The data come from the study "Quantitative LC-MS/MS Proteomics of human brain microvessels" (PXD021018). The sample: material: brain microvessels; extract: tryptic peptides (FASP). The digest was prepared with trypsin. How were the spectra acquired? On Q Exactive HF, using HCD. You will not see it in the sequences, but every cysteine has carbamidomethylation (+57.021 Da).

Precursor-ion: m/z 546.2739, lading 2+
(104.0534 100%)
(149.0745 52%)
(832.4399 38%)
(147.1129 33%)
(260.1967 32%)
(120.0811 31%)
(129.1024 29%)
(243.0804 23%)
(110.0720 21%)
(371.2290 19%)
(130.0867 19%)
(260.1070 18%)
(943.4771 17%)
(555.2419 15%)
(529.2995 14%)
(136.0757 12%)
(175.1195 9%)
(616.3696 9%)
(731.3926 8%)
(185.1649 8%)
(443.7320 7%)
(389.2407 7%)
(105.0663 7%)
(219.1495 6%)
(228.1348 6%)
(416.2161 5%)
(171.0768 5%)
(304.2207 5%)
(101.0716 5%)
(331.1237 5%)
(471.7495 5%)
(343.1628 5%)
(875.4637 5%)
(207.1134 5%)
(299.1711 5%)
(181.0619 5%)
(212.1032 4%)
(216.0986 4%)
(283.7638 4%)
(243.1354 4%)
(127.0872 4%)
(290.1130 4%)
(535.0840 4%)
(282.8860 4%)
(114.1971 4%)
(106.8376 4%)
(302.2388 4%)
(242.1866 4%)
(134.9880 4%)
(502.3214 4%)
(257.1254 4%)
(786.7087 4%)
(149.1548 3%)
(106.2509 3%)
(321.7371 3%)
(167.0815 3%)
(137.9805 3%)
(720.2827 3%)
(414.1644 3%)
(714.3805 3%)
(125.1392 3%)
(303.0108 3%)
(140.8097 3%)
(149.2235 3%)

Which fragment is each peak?
y1+ +K 147.1129, y2+ +L 260.1967, y3+ +E 389.2407, y4+ +L 502.3214, y5+ +N 616.3696, y6+ +D 731.3926, y7+ +T 832.4399, b2+ +MQ 260.1070, y1-H2O+ 129.1024, y1-NH3+ 130.0867, y2-H2O+ 242.1866, y3-H2O+ 371.2290, y8-NH3+ 943.4771, y8-H2O++ 471.7495, b2-NH3+ 243.0804, internal NL 228.1348, internal LE 243.1354, internal TDN 331.1237, internal DNL 343.1628, imm. Q 101.0716, imm. M 104.0534

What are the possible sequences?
{"MQTDNLELK": 0.99}